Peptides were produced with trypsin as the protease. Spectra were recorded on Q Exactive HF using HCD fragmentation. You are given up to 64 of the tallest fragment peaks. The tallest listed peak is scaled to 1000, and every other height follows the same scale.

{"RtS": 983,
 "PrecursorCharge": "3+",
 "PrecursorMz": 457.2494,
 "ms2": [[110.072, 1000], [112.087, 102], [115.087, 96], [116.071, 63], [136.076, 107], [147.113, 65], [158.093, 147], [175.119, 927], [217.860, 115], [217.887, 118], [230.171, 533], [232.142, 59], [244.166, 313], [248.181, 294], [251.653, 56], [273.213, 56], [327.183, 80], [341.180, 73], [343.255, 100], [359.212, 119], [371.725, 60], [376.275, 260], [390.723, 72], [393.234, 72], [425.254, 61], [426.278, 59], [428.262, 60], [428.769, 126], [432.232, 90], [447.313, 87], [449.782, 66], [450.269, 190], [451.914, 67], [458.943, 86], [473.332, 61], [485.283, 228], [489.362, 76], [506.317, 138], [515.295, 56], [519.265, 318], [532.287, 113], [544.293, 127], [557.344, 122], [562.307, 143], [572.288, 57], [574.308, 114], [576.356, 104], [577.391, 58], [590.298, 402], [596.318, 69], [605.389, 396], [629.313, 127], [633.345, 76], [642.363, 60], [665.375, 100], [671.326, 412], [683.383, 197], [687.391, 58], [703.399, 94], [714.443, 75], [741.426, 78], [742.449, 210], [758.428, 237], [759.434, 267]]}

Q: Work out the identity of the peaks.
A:
175.119  y1 +R
485.283  y4 +PVN
683.383  y6 +PT
390.723  y7++ +P
432.232  b2 +(tmt)-SD
519.265  b3 +S
590.298  b4 +A
158.093  y1-NH3
665.375  y6-H2O
572.288  b4-H2O
562.307  a4
112.087  Imm-R-NH3
230.171  whole tag

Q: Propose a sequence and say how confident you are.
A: (tmt)-SDSAPPTPVNR - confident, 98%

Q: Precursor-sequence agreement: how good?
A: The m/z should be 457.2473 in theory, so the error is +4.6 ppm.

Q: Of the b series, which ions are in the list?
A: b2, b3 and b4.